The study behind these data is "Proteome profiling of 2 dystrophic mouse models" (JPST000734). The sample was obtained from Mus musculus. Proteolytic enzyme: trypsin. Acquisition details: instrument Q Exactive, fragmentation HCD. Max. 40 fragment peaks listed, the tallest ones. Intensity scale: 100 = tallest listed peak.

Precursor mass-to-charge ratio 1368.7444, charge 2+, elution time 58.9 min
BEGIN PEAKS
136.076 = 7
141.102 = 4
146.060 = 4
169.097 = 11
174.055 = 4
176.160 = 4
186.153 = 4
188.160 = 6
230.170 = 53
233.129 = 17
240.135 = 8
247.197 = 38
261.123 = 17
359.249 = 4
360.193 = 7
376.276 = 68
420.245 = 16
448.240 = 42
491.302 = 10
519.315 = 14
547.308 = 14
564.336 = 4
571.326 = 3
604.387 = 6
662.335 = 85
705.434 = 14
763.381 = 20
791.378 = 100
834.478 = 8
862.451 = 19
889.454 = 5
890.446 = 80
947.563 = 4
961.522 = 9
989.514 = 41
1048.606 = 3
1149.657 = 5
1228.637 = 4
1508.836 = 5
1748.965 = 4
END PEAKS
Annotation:
y1 +K[TMT6plex]: 376.276
y2 +D: 491.302
y3 +L: 604.387
y4 +T: 705.434
y5 +E: 834.478
y6 +L: 947.563
y7 +T: 1048.606
y8 +T: 1149.657
y11 +PYV: 1508.836
b1 +[TMT6plex]-W[Dioxidation]: 448.240
b2 +V: 547.308
b3 +D: 662.335
b4 +E: 791.378
b5 +V: 890.446
b6 +V: 989.514
b9 +PAA: 1228.637
y1-NH3: 359.249
a1: 420.245
a2: 519.315
a4: 763.381
a5: 862.451
a6: 961.522
internal-PA-CO: 141.102
internal-PA: 169.097
internal-PY-CO: 233.129
internal-PAA: 240.135
internal-PY: 261.123
internal-PYV: 360.193
immonium Y: 136.076
intact tag: 230.170
Candidates:
  [TMT6plex]-W[Dioxidation]VDEVVPAAPYVTTLETLDK[TMT6plex] (90%)
Modifications: a TMT 6/10/11-plex tag on the N-terminus, dioxidation on W1 and a TMT 6/10/11-plex tag on K20
Formula: C120[13C]8H200N24[15N]2O39
Order not fixed by the main ion series: P7-A9, P10-V12